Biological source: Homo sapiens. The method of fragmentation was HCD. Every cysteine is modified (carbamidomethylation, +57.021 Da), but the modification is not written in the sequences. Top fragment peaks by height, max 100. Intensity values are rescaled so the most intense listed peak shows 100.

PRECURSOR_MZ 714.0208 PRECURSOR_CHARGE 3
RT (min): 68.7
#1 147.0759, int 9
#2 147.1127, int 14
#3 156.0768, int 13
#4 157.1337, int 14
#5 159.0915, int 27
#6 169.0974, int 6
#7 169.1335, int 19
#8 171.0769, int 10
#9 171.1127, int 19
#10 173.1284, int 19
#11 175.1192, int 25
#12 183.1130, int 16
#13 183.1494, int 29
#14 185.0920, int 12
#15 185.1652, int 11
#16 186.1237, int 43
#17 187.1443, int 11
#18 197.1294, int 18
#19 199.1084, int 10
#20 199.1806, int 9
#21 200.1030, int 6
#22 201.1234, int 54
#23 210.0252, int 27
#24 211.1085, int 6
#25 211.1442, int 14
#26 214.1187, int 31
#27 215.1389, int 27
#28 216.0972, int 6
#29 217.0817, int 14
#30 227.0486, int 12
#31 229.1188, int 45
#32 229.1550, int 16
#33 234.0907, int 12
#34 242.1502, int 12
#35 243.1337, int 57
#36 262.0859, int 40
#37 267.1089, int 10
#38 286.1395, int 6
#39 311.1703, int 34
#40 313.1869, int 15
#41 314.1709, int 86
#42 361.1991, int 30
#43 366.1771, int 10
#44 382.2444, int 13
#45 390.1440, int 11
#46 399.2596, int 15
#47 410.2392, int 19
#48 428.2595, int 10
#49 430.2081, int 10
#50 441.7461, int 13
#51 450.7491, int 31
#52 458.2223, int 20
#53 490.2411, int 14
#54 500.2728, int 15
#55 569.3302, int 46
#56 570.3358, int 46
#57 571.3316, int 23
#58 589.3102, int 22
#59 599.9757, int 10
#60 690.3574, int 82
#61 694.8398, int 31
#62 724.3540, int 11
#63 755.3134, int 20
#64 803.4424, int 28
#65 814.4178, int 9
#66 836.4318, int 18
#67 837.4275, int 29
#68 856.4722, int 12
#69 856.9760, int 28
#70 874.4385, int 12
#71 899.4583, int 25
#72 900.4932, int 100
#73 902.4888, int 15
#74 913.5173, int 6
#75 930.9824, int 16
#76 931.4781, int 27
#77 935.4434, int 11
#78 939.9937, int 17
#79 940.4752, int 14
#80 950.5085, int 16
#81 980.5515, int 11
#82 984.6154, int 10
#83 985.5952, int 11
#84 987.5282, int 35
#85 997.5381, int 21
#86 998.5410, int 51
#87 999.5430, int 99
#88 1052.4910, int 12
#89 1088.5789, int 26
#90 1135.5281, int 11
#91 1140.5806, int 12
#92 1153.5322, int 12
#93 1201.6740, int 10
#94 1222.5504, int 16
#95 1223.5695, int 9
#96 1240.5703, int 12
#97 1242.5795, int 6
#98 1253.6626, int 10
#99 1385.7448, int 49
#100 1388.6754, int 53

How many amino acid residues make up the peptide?
Number of residues: 18.

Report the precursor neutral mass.
Evaluating 3 × (m/z − 1.00728) gives 2139.041 Da.

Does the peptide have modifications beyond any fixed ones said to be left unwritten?
No, there is none to report.

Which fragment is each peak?
y1 +R (175.1192), y2 +W (361.1991), y3 +E (490.2411), y4 +V (589.3102), y5 +T (690.3574), y6 +L (803.4424), y7 +P (900.4932), y7 2+ (450.7491), y8 +S (987.5282), y9 +T (1088.5789), y12 +PSL (1385.7448), y16 2+ (939.9937), b2 +TC (262.0859), b3 +Q (390.1440), b6 +VEH (755.3134), b9 +PSL (1052.4910), b10 +T (1153.5322), b11 +S (1240.5703), y7-H2O 2+ (441.7461), y16-H2O 2+ (930.9824), y16-NH3 2+ (931.4781), b10-H2O (1135.5281), b11-H2O (1222.5504), a2 (234.0907), internal TSP (286.1395), internal VEH (366.1771), W immonium (159.0915)

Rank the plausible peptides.
- TCQVEHPSLTSPLTVEWR (99%)

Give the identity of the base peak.
Peak at m/z 900.4932, assigned y7: the last 7 residues (PLTVEWR), charge 1+.

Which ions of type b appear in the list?
b2, b3, b6, b9, b10 and b11.

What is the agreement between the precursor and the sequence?
Calc. m/z 714.0212, error -0.6 ppm.

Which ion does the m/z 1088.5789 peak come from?
The ion y9 gives the peak at m/z 1088.5789; it corresponds to the last 9 residues (TSPLTVEWR), charge 1+.